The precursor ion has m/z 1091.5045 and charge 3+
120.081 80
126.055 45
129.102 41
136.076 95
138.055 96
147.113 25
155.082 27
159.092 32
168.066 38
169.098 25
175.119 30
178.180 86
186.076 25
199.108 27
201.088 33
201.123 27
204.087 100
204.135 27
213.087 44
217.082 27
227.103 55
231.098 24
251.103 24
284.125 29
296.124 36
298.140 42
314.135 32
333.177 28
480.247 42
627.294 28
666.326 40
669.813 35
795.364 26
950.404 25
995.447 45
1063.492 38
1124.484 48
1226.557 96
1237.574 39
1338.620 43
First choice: KSDLFQ[+0.9840]DDLYPDTAGPEAALEAEEWFEGK
Posterior probability: 75%
Observed mass: 3271.492 Da
Matched peaks:
mz,ion
120.081,imm. F
129.102,y1-H2O
136.076,imm. Y
147.113,y1
155.082,GP internal
159.092,imm. W
199.108,b2-NH3
201.088,EA internal
204.135,y2
213.087,PD internal
217.082,DT internal
227.103,PE internal
284.125,GPE internal
298.140,PEA internal
314.135,b3-NH3
333.177,y3
480.247,y4
666.326,y5
795.364,y6
950.404,b8
995.447,y8
1063.492,b9
1124.484,y9
1226.557,b10
1237.574,y10

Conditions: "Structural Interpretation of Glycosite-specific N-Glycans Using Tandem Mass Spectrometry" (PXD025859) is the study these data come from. Recorded for this sample: organism: Mus musculus; material: brain; treatment: sialidase. The digest was prepared with trypsin. These are HCD spectra acquired on Orbitrap Fusion Lumos.